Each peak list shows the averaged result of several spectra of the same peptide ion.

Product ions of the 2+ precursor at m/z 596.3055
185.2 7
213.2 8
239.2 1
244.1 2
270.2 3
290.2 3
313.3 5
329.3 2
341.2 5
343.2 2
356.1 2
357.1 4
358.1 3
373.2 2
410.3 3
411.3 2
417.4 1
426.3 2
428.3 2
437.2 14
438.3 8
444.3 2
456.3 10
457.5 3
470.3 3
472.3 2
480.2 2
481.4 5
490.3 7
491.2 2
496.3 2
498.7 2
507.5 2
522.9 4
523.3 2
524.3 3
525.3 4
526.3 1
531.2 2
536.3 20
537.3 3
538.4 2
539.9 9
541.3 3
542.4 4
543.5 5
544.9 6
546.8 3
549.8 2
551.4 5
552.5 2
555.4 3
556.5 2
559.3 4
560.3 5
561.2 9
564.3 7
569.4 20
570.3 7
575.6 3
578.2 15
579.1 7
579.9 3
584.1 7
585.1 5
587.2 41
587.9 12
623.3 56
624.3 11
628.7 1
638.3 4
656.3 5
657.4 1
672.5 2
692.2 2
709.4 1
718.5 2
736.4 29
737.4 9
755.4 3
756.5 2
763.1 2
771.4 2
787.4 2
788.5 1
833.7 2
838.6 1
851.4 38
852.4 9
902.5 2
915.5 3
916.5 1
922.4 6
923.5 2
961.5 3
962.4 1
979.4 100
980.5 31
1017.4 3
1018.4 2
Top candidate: LVGADLSVM(ox)DR, secure, 99%
Modified residues: oxidation on M9
Monoisotopic mass: 1190.5965 Da
Share of listed intensity explained: 68%
Backbone bonds with an ion: 9 of 10
From protein: Uncharacterized urease accessory protein ureG-like (SPCPB16A4.05c, Q96WV0)
Position in protein: 236-246
Organism: Schizosaccharomyces pombe
Residues whose order the peaks leave open: D10-R11
Peak annotations:
| m/z | ion |
|---|---|
| 979.4 | y9 |
| 623.3 | y5 |
| 587.2 | precursor-H2O^2 |
| 851.4 | y7 |
| 980.5 | y9 13C |
| 736.4 | y6 |
| 536.3 | y4 |
| 569.4 | b6 |
| 437.2 | y3 |
| 624.3 | y5 13C |
| 456.3 | b5 |
| 852.4 | y7 13C |
| 539.9 | y10^2 |
| 213.2 | b2 |
| 570.3 | b6 13C |
| 185.2 | a2 |
| 490.3 | y9^2 |
| 922.4 | y8 |
| 551.4 | b6-H2O |
| 341.2 | b4 |
| 656.3 | b7 |
| 313.3 | a4 |
| 638.3 | b7-H2O |
| 290.2 | y2 |
| 537.3 | y4 13C |
| 755.4 | b8 |
| 270.2 | b3 |
| 961.5 | y9-H2O |
| 552.5 | b6-H2O 13C |
| 923.5 | y8 13C |
| 756.5 | b8 13C |
| 962.4 | y9-H2O 13C |
| 657.4 | b7 13C |

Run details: The sample is from Schizosaccharomyces pombe. The experiment used CID for fragmentation. MS2 resolution: low (0.5 m/z tolerance).